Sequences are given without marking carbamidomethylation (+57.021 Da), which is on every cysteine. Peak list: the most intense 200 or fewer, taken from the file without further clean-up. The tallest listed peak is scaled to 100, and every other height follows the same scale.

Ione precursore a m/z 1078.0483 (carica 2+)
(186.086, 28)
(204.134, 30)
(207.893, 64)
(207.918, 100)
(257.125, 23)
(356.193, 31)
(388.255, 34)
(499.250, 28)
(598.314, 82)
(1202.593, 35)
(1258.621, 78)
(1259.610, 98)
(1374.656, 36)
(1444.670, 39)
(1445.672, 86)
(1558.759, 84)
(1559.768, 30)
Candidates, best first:
#1 IEAGQVIADGPSTENGEVALGK [90%]
Modifications: none | Theoretical neutral mass: 2154.0804 Da | Mass error: +0.7 ppm | Share of listed intensity explained: 38% | Cleavages seen: 6 of 21 | Source protein: DNA-directed RNA polymerase subunit beta (rpoB, Q9L637) | Residues whose order the peaks leave open: I1-Q5, A8-D9, G10-V18, A19-L20, G21-K22
Assignments: b6 598.314, y13 1258.621, y15 1444.670, y4 388.255, AGQV internal 356.193, y2 204.134, b5 499.250, AGQ internal 257.125

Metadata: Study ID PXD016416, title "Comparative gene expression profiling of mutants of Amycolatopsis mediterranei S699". Biological source: Amycolatopsis mediterranei S699. The sample: material: cells. Protease used: trypsin. The instrument used was Q Exactive.